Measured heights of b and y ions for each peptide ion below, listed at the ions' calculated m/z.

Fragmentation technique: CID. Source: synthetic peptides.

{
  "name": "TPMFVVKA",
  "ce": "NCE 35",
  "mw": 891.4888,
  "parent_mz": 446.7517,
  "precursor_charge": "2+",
  "peaks": [[199.108,0.150,"b2"],[218.150,0.170,"y2"],[317.218,0.120,"y3"],[330.148,0.070,"b3"],[347.701,0.270,"y6^2"],[396.228,1.000,"y7^2"],[402.228,0.180,"b7^2"],[416.287,0.290,"y4"],[477.217,0.110,"b4"],[563.355,0.400,"y5"],[576.285,0.140,"b5"],[675.353,0.500,"b6"],[694.396,0.470,"y6"],[791.448,0.070,"y7"],[803.448,0.040,"b7"]]
}

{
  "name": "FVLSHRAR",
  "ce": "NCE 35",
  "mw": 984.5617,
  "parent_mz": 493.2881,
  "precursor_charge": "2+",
  "peaks": [[175.119,0.512,"y1"],[246.156,0.267,"y2"],[247.144,0.593,"b2"],[270.162,0.198,"y4^2"],[292.663,0.023,"b5^2"],[313.678,0.244,"y5^2"],[360.228,0.186,"b3"],[370.220,1.000,"y6^2"],[370.714,0.093,"b6^2"],[402.257,0.349,"y3"],[406.232,0.140,"b7^2"],[419.754,0.523,"y7^2"],[447.260,0.395,"b4"],[539.316,0.233,"y4"],[584.319,0.314,"b5"],[626.348,0.430,"y5"],[739.432,0.372,"y6"],[740.420,0.407,"b6"],[811.457,0.558,"b7"],[838.501,0.244,"y7"]]
}

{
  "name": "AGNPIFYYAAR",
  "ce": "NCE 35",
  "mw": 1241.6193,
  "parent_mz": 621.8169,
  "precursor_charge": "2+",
  "peaks": [[243.109,0.120,"b3"],[246.156,0.060,"y2"],[317.193,0.100,"y3"],[340.162,0.040,"b4"],[452.240,0.020,"y7^2"],[453.246,0.140,"b5"],[480.257,0.370,"y4"],[500.766,0.930,"y8^2"],[557.788,0.550,"y9^2"],[586.298,0.030,"y10^2"],[600.314,0.260,"b6"],[643.320,0.590,"y5"],[763.377,0.150,"b7"],[790.388,0.920,"y6"],[903.472,0.150,"y7"],[926.441,0.090,"b8"],[997.478,0.080,"b9"],[1000.525,1.000,"y8"],[1068.515,0.050,"b10"]]
}

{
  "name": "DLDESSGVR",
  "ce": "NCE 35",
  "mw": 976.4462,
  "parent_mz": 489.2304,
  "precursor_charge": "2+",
  "peaks": [[175.119,0.050,"y1"],[229.118,0.300,"b2"],[274.187,0.020,"y2"],[331.209,0.110,"y3"],[344.145,0.130,"b3"],[375.175,0.040,"y7^2"],[418.241,0.150,"y4"],[431.717,0.020,"y8^2"],[473.188,0.150,"b4"],[505.273,0.320,"y5"],[560.220,0.070,"b5"],[634.315,0.230,"y6"],[647.252,0.060,"b6"],[704.273,0.010,"b7"],[749.342,1.000,"y7"],[803.342,0.080,"b8"]]
}

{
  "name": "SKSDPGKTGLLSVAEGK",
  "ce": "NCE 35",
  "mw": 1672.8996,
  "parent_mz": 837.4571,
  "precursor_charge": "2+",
  "peaks": [[303.166,0.010,"b3"],[333.177,0.020,"y3"],[404.214,0.070,"y4"],[418.193,0.410,"b4"],[486.261,0.010,"b10^2"],[503.282,0.030,"y5"],[515.246,0.010,"b5"],[551.827,0.020,"y11^2"],[572.267,0.030,"b6"],[580.338,0.020,"y12^2"],[586.320,0.010,"b12^2"],[590.314,0.110,"y6"],[628.864,0.320,"y13^2"],[635.854,0.010,"b13^2"],[671.372,0.030,"b14^2"],[686.378,0.030,"y14^2"],[700.362,0.080,"b7"],[703.398,0.060,"y7"],[729.894,0.150,"y15^2"],[735.894,0.100,"b15^2"],[764.404,0.050,"b16^2"],[793.941,0.080,"y16^2"],[801.410,0.030,"b8"],[816.483,0.030,"y8"],[858.432,0.010,"b9"],[873.504,0.100,"y9"],[971.516,0.040,"b10"],[974.552,0.170,"y10"],[1084.600,0.090,"b11"],[1102.647,0.020,"y11"],[1159.668,0.030,"y12"],[1171.632,0.030,"b12"],[1256.721,1.000,"y13"],[1270.700,0.090,"b13"],[1341.737,0.050,"b14"],[1371.748,0.030,"y14"],[1458.780,0.030,"y15"],[1470.780,0.070,"b15"],[1527.801,0.010,"b16"]]
}

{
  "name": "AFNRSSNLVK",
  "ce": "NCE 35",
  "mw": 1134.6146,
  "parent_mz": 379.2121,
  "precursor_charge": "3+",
  "peaks": [[147.113,0.020,"y1"],[219.113,0.100,"b2"],[245.132,0.020,"b4^2"],[246.181,0.020,"y2"],[359.265,0.020,"y3"],[402.240,0.030,"y7^2"],[445.728,0.020,"b8^2"],[459.262,1.000,"y8^2"],[473.308,0.040,"y4"],[489.257,0.010,"b4"],[495.262,0.010,"b9^2"],[532.796,0.250,"y9^2"],[560.340,0.020,"y5"]]
}

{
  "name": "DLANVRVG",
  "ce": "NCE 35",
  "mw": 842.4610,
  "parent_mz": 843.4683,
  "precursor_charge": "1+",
  "peaks": [[331.209,0.010,"y3"],[414.198,0.050,"b4"],[430.277,0.020,"y4"],[513.267,0.090,"b5"],[544.320,0.020,"y5"],[615.357,0.040,"y6"],[669.368,0.020,"b6"],[728.441,1.000,"y7"]]
}

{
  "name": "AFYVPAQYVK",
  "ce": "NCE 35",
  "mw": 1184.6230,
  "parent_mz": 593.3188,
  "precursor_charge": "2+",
  "peaks": [[219.113,0.060,"b2"],[353.200,0.040,"y6^2"],[382.176,0.300,"b3"],[409.245,0.020,"y3"],[481.245,0.440,"b4"],[484.266,0.080,"y8^2"],[537.303,0.020,"y4"],[557.800,0.010,"y9^2"],[578.297,0.010,"b5"],[608.340,0.010,"y5"],[705.393,1.000,"y6"],[777.393,0.020,"b7"],[804.461,0.200,"y7"],[940.456,0.020,"b8"],[967.525,0.200,"y8"],[1039.525,0.030,"b9"]]
}

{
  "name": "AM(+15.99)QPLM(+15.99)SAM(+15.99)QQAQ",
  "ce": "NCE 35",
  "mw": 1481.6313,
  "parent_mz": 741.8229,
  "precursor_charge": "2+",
  "peaks": [[346.172,0.053,"y3"],[347.138,0.316,"b3"],[444.191,0.026,"b4"],[474.231,0.158,"y4"],[557.275,0.382,"b5"],[621.266,0.290,"y5"],[692.303,0.132,"y6"],[704.311,1.000,"b6"],[779.335,0.553,"y7"],[791.343,0.118,"b7"],[862.380,0.421,"b8"],[926.371,0.355,"y8"],[1009.415,0.276,"b9"],[1039.455,0.053,"y9"],[1136.507,0.408,"y10"],[1137.474,0.355,"b10"],[1265.532,0.039,"b11"]]
}

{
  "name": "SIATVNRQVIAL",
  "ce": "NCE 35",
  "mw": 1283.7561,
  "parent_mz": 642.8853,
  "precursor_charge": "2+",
  "peaks": [[201.123,0.020,"b2"],[203.139,0.070,"y2"],[272.160,0.030,"b3"],[316.223,0.120,"y3"],[373.208,0.010,"b4"],[415.292,0.030,"y4"],[435.743,0.050,"b8^2"],[456.785,0.020,"y8^2"],[472.277,0.030,"b5"],[485.277,0.340,"b9^2"],[507.309,0.020,"y9^2"],[541.819,0.420,"b10^2"],[542.827,0.340,"y10^2"],[543.350,0.070,"y5"],[577.338,1.000,"b11^2"],[586.320,0.030,"b6"],[599.369,0.040,"y11^2"],[699.451,0.040,"y6"],[742.421,0.050,"b7"],[813.494,0.110,"y7"],[870.479,0.090,"b8"],[912.562,0.030,"y8"],[969.548,0.480,"b9"],[1013.610,0.050,"y9"],[1082.632,0.380,"b10"],[1084.647,0.040,"y10"],[1153.669,0.020,"b11"]]
}

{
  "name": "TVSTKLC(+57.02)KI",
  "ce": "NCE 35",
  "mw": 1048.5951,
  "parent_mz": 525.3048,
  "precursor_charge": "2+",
  "peaks": [[201.123,0.200,"b2"],[260.197,0.030,"y2"],[288.155,0.060,"b3"],[381.731,0.030,"y6^2"],[389.203,0.140,"b4"],[395.710,0.070,"b7^2"],[420.228,0.100,"y3"],[425.247,0.640,"y7^2"],[459.758,0.620,"b8^2"],[474.781,0.080,"y8^2"],[517.298,1.000,"b5"],[533.312,0.040,"y4"],[630.382,0.040,"b6"],[661.407,0.050,"y5"],[762.454,0.090,"y6"],[790.413,0.070,"b7"],[849.486,0.540,"y7"],[918.508,0.040,"b8"]]
}

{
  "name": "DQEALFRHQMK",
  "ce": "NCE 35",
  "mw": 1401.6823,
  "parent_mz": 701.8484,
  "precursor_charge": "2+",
  "peaks": [[244.093,0.060,"b2"],[278.153,0.060,"y2"],[373.135,0.060,"b3"],[406.212,0.040,"y3"],[444.173,0.070,"b4"],[480.266,0.030,"y7^2"],[499.246,0.060,"b8^2"],[515.784,0.210,"y8^2"],[543.271,0.110,"y4"],[557.257,0.080,"b5"],[563.275,0.680,"b9^2"],[580.306,0.170,"y9^2"],[628.796,0.330,"b10^2"],[644.335,1.000,"y10^2"],[846.440,0.270,"y6"],[860.426,0.190,"b7"],[959.524,0.160,"y7"],[997.485,0.250,"b8"],[1030.562,0.110,"y8"],[1125.544,0.190,"b9"],[1159.604,0.060,"y9"],[1256.584,0.060,"b10"]]
}

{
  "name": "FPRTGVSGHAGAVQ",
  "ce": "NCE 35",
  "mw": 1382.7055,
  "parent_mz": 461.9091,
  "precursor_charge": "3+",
  "peaks": [[147.076,0.080,"y1"],[246.145,0.010,"y2"],[329.687,0.020,"b6^2"],[373.203,0.010,"b7^2"],[413.214,0.660,"y9^2"],[445.241,0.050,"y5"],[502.277,0.020,"b4"],[534.273,0.080,"b11^2"],[569.791,0.240,"b12^2"],[570.299,0.030,"y12^2"],[619.325,1.000,"b13^2"]]
}